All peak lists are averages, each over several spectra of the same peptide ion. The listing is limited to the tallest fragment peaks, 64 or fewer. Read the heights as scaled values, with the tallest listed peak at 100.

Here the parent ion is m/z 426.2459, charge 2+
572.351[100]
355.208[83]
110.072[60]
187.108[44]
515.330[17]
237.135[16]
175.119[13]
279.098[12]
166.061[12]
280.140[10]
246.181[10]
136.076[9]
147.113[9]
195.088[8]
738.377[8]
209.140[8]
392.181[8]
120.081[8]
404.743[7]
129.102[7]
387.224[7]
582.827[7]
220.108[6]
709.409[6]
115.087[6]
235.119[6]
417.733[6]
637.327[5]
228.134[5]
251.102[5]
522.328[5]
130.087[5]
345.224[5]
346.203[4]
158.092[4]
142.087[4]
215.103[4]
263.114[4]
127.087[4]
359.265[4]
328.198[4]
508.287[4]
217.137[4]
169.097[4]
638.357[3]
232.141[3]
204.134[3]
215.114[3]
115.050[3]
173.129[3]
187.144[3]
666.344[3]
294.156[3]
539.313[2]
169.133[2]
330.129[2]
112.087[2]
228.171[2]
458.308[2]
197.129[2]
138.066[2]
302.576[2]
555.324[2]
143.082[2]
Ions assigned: y_1 175.119 | y_2 232.141 | y_3 345.224 | y_4 458.308 | y_5 515.330 | y_6 572.351 | y_7 709.409 | y_7(2+) 355.208 | b_1 143.082 | b_2 280.140 | y_1-17 158.092 | y_2-17 215.114 | y_3-17 328.198 | y_6-17 555.324 | a_1 115.087 | precursor-17(2+) 417.733 | internal GG 115.050 | internal HG 195.088 | internal GGI 228.134 | immonium H 110.072 | immonium R-17 112.087
Plausible peptides:
* [Carbamyl]-VHGGILGR	confident, 99%
Modified residues: carbamylation on the N-terminus | Elemental formula: C36H62N14O10 | Matched intensity: 56% | Source protein: Bifunctional purine biosynthesis protein PurH (purH, P15639)

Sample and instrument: The biological source of the sample is Escherichia coli. The fragmentation method was HCD.